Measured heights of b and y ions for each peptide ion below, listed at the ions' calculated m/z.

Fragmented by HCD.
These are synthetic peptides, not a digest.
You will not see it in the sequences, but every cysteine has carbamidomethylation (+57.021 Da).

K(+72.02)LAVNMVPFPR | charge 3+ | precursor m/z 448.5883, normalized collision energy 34
175.119/885 (y1)
258.650/663 (y4^2+)
272.172/1410 (y2)
314.207/975 (b2)
385.245/1699 (b3)
419.240/544 (y3)
484.313/693 (b4)
516.293/10000 (y4)
598.356/1266 (b5)
615.361/237 (y5)
729.396/876 (b6)

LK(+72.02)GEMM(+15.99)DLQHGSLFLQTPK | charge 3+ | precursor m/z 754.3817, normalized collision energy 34
147.113/1622 (y1)
244.166/10000 (y2)
314.207/4341 (b2)
345.213/2554 (y3)
371.229/1245 (b3)
473.272/885 (y4)
500.271/523 (b4)
564.314/1331 (y10^2+)
586.356/853 (y5)
684.885/375 (y12^2+)
708.318/272 (b12^2+)
733.424/1216 (y6)
742.399/417 (y13^2+)
815.917/324 (y14^2+)
846.508/589 (y7)
881.437/703 (y15^2+)
893.374/525 (b7)
933.540/750 (y8)
974.469/2649 (y17^2+)
990.562/4578 (y9)
1074.527/512 (y18^2+)
1127.621/3845 (y10)
1255.679/722 (y11)
1368.763/264 (y12)
1483.790/496 (y13)

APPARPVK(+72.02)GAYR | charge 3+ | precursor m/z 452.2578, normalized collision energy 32
169.097/1375 (b2)
175.119/716 (y1)
266.150/33 (b3)
333.682/42 (y5^2+)
338.182/82 (y2)
409.219/167 (y3)
431.743/57 (y7^2+)
466.241/152 (y4)
473.777/13 (b9^2+)
493.288/4 (b5)
509.793/72 (y8^2+)
545.312/454 (y9^2+)
593.838/10000 (y10^2+)
642.365/293 (y11^2+)
666.357/25 (y5)
689.409/21 (b7)
765.425/10 (y6)
862.478/362 (y7)

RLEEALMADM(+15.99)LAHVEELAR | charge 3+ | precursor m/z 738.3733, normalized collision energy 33
175.119/7866 (y1)
246.156/1167 (y2)
359.240/1289 (y3)
427.230/6733 (y7^2+)
462.749/1220 (y8^2+)
488.283/1494 (y4)
528.278/1433 (b4)
588.773/968 (b10^2+)
592.808/2097 (y10^2+)
599.315/1764 (b5)
617.325/8633 (y5)
680.834/3022 (b12^2+)
712.399/5146 (b6)
716.394/9102 (y6)
843.421/3950 (y15^2+)
843.439/3950 (b7)
853.453/10000 (y7)
914.476/1561 (b8)
924.490/8301 (y8)
1029.503/8408 (b9)
1037.574/2883 (y9)
1176.539/3464 (b10)
1360.660/7231 (b12)

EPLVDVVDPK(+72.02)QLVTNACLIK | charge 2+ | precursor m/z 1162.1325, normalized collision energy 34
147.113/6533 (y1)
227.103/6387 (b2)
260.197/8267 (y2)
340.187/9775 (b3)
373.281/8008 (y3)
439.255/5864 (b4)
533.312/961 (y4)
554.282/8848 (b5)
646.840/615 (b11^2+)
653.350/10000 (b6)
752.419/2502 (b7)
860.462/2595 (b15^2+)
867.446/2408 (b8)
1159.650/713 (y10)
1292.673/1084 (b11)

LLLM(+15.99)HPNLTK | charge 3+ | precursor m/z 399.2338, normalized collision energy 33
147.113/3293 (y1)
227.175/2615 (b2)
248.160/2310 (y2)
286.674/624 (y5^2+)
355.203/2388 (y6^2+)
361.245/862 (y3)
428.721/781 (y7^2+)
475.287/1409 (y4)
487.295/596 (b4)
541.805/506 (y9^2+)
572.340/10000 (y5)
709.399/2847 (y6)

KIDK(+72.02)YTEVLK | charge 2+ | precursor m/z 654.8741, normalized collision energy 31
147.113/10000 (y1)
242.186/2093 (b2)
260.197/7233 (y2)
295.181/52 (y5^2+)
357.213/2508 (b3)
359.265/1784 (y3)
411.224/437 (b6^2+)
475.745/664 (b7^2+)
476.771/77 (y7^2+)
488.308/1326 (y4)
525.279/157 (b8^2+)
557.329/1018 (b4)
589.356/1860 (y5)
590.827/97 (y9^2+)
720.393/1204 (b5)
752.419/1844 (y6)
821.440/695 (b6)
950.483/4425 (b7)
952.535/2887 (y7)
1049.551/5248 (b8)
1067.562/7571 (y8)
1162.635/2037 (b9)
1180.646/3655 (y9)

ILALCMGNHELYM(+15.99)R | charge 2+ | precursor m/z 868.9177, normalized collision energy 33
175.119/1913 (y1)
227.175/9722 (b2)
298.213/10000 (b3)
322.154/793 (y2)
411.297/771 (b4)
485.218/1250 (y3)
489.727/236 (y7^2+)
518.237/450 (y8^2+)
583.758/624 (y9^2+)
598.302/1479 (y4)
626.812/1479 (b11^2+)
727.344/1483 (y5)
759.389/184 (b7)
864.403/1246 (y6)
873.432/1091 (b8)
978.446/826 (y7)
1035.468/3850 (y8)
1166.508/2847 (y9)
1623.744/219 (y13)

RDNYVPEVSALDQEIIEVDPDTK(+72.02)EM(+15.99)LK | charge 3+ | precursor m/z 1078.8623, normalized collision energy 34
147.113/544 (y1)
260.197/288 (y2)
272.135/209 (b2)
407.232/1017 (y3)
487.241/222 (b8^2+)
525.263/861 (y8^2+)
536.275/961 (y4)
549.242/1045 (b4)
648.310/10000 (b5)
736.391/404 (y5)
745.363/264 (b6)
808.881/1251 (b14^2+)
837.439/1096 (y6)
874.405/2382 (b7)
952.466/598 (y7)
973.474/2267 (b8)
1049.518/5361 (y8)
1052.522/346 (y17^2+)
1060.506/972 (b9)
1131.543/2468 (b10)
1131.557/2468 (y19^2+)
1164.545/2556 (y9)
1244.627/1484 (b11)
1245.612/1636 (y21^2+)
1263.614/1427 (y10)
1359.654/1443 (b12)
1392.656/1343 (y11)
1487.713/403 (b13)
1505.740/786 (y12)
1544.737/289 (b26^2+)
1616.755/1138 (b14)
1729.839/292 (b15)

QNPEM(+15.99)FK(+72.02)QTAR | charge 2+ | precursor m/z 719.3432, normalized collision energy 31
175.119/2156 (y1)
243.109/3931 (b2)
246.156/1184 (y2)
340.162/295 (b3)
347.204/2461 (y3)
469.204/258 (b4)
475.262/3201 (y4)
485.245/637 (y7^2+)
549.766/96 (y8^2+)
598.292/10000 (y9^2+)
655.314/525 (y10^2+)
675.378/3467 (y5)
763.308/244 (b6)
822.447/3857 (y6)
969.482/2620 (y7)
1098.525/1199 (y8)
1195.578/4797 (y9)